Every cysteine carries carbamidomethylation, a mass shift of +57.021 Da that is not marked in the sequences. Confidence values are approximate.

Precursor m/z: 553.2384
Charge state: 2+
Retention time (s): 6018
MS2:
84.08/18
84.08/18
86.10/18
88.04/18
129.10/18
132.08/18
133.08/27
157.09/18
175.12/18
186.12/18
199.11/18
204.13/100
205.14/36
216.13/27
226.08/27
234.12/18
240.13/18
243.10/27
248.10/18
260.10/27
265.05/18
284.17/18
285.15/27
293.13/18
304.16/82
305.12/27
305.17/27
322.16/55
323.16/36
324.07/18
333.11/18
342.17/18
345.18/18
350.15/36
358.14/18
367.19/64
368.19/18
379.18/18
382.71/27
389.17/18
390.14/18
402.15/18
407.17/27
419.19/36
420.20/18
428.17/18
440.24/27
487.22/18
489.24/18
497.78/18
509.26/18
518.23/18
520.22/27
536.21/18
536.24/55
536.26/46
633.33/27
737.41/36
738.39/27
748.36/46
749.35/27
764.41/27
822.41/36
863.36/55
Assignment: NQDDLTDER (firm, 99%)
Modifications: none
Molecular formula: C42H68N14O21
Theoretical neutral mass: 1104.4683 Da
Mass error: -5.5 ppm
Bond coverage: 7 of 8
Taxon: Helicobacter pylori
Precursor neutral mass: 1104.462 Da
Cleavage: one end was not made by the enzyme
Peak identities: y1 at 175.12, y2 at 304.16, y3 at 419.19, y4 at 520.22, y5 at 633.33, y6 at 748.36, y7 at 863.36, b2 at 243.10, b3 at 358.14, y3-NH3 at 402.15, y8-H2O 2+ at 487.22, b2-NH3 at 226.08, immonium D at 88.04, y2 M+1 at 305.17, y3 M+1 at 420.20, y6 M+1 at 749.35

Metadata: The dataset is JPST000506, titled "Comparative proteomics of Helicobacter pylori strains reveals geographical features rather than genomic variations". Proteins were digested with trypsin.